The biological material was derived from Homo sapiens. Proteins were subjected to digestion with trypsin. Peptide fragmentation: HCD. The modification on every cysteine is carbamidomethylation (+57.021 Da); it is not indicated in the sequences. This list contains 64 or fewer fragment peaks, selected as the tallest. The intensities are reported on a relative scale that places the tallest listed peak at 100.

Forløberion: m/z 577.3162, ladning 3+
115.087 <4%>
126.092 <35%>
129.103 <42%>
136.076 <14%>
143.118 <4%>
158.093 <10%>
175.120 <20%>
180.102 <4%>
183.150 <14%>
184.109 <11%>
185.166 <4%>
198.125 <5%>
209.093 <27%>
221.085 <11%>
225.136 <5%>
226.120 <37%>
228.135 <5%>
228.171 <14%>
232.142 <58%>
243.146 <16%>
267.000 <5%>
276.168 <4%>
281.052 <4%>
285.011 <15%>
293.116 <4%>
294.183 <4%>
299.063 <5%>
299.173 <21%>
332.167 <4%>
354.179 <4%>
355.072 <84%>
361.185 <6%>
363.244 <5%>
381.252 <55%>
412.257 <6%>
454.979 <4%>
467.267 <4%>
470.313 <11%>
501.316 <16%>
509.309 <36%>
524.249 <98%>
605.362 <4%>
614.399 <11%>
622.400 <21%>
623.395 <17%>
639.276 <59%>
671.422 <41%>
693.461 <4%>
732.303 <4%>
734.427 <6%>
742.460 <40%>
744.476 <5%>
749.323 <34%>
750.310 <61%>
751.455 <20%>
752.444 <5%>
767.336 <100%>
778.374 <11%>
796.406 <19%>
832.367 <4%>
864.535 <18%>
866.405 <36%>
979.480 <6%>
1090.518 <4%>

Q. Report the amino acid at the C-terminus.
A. Arginine (R).

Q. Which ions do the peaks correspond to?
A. 175.120 y1 +R, 232.142 y2 +G, 361.185 y3 +E, 524.249 y4 +Y, 639.276 y5 +D, 767.336 y6 +Q, 866.405 y7 +V, 243.146 b2 +NK, 623.395 b5 +PLK[Acetyl], 751.455 b6 +Q, 864.535 b7 +L, 158.093 y1-NH3, 749.323 y6-H2O, 750.310 y6-NH3, 1090.518 y9-NH3, 225.136 b2-H2O, 226.120 b2-NH3, 734.427 b6-NH3, 228.135 internal VQ, 293.116 internal YE, 299.173 internal K[Acetyl]Q, 381.252 internal PLK[Acetyl], 412.257 internal LK[Acetyl]Q, 509.309 internal PLK[Acetyl]Q, 622.400 internal PLK[Acetyl]QL, 126.092 imm K(ac)-NH3, 136.076 imm Y, 143.118 imm K(ac)

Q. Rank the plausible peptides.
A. NKPLK[Acetyl]QLVQDYEGR
Reliability: 95%
Alternatives: [Acetyl]-NKPLKQLVQDYEGR (5%)
The doubt is over which residue is modified.

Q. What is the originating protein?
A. GTPase IMAP family member 8 (GIMAP8, Q8ND71), residues 151 to 164.